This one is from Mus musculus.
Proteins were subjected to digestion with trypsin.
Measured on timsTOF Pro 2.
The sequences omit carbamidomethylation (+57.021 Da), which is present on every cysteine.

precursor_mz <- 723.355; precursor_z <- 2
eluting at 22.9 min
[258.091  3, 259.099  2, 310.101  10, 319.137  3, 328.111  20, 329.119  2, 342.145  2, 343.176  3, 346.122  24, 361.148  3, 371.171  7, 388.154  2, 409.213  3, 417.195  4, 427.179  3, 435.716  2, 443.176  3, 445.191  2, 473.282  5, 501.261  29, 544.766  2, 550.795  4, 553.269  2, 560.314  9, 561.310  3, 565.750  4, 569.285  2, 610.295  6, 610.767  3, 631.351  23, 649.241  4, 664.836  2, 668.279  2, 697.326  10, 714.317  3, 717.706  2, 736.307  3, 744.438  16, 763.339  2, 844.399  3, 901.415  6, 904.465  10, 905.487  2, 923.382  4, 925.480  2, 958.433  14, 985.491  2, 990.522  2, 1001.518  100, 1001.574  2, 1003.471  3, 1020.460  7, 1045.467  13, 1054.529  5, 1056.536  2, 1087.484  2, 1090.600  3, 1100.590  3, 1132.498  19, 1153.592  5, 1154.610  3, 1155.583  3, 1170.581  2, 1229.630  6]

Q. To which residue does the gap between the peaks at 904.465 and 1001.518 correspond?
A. Taking the difference yields 97.053, in agreement with proline (P), residue mass 97.053.

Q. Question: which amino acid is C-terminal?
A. Arginine [R].

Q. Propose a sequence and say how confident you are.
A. ESEVPCIASGQLR (confidence 0.99)

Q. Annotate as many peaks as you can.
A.
m/z 258.091: int(PC)
m/z 328.111: b3-H2O
m/z 346.122: b3
m/z 417.195: a4
m/z 427.179: b4-H2O
m/z 445.191: b4
m/z 473.282: y4
m/z 501.261: y9^2
m/z 550.795: y10^2
m/z 560.314: y5
m/z 631.351: y6
m/z 744.438: y7
m/z 904.465: y8
m/z 1001.518: y9
m/z 1100.590: y10
m/z 1229.630: y11